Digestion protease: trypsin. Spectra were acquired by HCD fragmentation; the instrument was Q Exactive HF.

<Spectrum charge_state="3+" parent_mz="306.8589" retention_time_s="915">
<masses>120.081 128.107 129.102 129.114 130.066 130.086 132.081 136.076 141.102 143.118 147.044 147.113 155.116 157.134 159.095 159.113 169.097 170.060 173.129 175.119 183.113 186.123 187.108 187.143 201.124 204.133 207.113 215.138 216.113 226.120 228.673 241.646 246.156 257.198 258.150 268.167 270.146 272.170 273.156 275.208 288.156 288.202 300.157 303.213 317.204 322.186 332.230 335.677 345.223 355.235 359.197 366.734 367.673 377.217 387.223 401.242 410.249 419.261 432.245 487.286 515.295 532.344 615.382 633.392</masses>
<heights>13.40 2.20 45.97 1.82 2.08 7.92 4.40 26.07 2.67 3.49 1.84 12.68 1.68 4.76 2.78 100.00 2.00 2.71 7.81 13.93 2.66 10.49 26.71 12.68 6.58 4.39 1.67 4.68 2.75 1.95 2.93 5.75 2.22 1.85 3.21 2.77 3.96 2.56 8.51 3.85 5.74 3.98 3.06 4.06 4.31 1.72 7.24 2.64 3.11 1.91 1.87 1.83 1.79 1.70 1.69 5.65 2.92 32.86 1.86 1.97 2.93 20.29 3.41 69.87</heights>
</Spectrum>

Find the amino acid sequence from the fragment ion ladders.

Neutral mass 917.555 Da (precursor m/z 306.8589, 3+).

We read the y series from the C-terminus, starting from water plus a proton (19.018):
y1 147.113: +128.095 = K
y2 275.208: +128.095 = K
y3 332.230: +57.022 = G
y4 419.261: +87.031 = S
y5 532.344: +113.083 = L/I
y6 633.392: +101.048 = T
Last y ion to whole peptide (MH+): 285.17 = a gap that this step does not resolve

b ions: N-terminus first, starting mass one proton (1.007):
b2 187.108: +186.101 = a gap that may be S + V (this step gives no order)
b4 387.223: +200.115 = a gap that may be L/I + S, or T + V (this step gives no order)

From b 187.108, y 633.392 and the neutral mass: 99.07 = V

Together the steps give <186.101>VTLSGKK, with each open stretch written as its mass. Mass does not tell L from I, so L stands for either.

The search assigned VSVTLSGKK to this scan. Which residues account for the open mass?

The gap of 186.101 is VS, calculated 186.100.
The peptide's calculated mass is 917.555 Da.

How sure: 0.99
Peak annotations:
* 159.11 = a2
* 633.39 = y6
* 129.10 = y1-18
* 419.26 = y4
* 187.11 = b2
* 532.34 = y5
* 147.11 = y1
* 187.14 = internal TL-28
* 186.12 = internal GK
* 273.16 = internal SGK
* 130.09 = y1-17
* 173.13 = internal VT-28
* 332.23 = y3
* 201.12 = internal VT
* 288.16 = internal SVT
* 401.24 = y8-18^2
* 215.14 = internal TL
* 317.20 = y6^2
* 270.15 = internal SVT-18
* 275.21 = y2
* 615.38 = y6-18
* 410.25 = y8^2
* 268.17 = b3-18
* 183.11 = internal VT-18
* 169.10 = b2-18
* 257.20 = y2-18
* 366.73 = y7^2
* 387.22 = b4